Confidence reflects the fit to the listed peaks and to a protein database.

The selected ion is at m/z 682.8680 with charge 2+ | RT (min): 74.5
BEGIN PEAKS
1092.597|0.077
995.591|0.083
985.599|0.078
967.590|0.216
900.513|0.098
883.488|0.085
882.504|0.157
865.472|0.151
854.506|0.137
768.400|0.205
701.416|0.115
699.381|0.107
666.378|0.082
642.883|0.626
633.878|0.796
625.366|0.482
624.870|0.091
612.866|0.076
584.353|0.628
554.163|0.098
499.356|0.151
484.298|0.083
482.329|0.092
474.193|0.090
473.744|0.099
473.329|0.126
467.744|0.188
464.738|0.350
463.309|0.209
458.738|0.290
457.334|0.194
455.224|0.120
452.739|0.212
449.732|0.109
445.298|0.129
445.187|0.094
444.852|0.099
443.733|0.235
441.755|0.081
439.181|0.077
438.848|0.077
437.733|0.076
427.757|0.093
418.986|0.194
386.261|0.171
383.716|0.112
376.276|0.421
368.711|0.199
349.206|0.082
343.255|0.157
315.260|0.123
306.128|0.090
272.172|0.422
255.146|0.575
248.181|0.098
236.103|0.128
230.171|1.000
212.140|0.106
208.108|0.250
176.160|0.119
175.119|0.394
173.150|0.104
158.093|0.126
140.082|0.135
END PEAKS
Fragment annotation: 175.119 (y1+); 272.172 (y2+); 584.353 (y6+); 699.381 (y7+); 343.255 (b1+); 499.356 (b2+); 455.224 (b6++); 158.093 (y1-NH3+); 255.146 (y2-NH3+); 768.400 (y8-H3PO4+); 482.329 (b2-NH3+); 882.504 (b7-H3PO4+); 441.755 (b7-H3PO4++); 995.591 (b8-H3PO4+); 315.260 (a1+); 633.878 (p-H3PO4++); 230.171 (tag ion)
Top hit: [TMT6plex]-LRS[Phospho]DGAAIPR
Est. probability: 99%
Lower-ranked matches: none close
Mods: a TMT 6/10/11-plex tag on the N-terminus and phosphorylation on S3
Precursor mass error: +2.8 ppm
Share of listed intensity explained: 41%
Bond coverage: 7 of 9
Protein: SLIT-ROBO Rho GTPase-activating protein 3 (Srgap3, Q812A2)
Location: 856-865
Taxon: Mus musculus
Residues whose order the peaks leave open: G5-A6, A7-I8

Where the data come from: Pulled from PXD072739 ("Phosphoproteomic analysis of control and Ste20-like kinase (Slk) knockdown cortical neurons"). Biological source: Mus musculus. The digest was prepared with trypsin. Spectra from Q Exactive, fragmentation method HCD.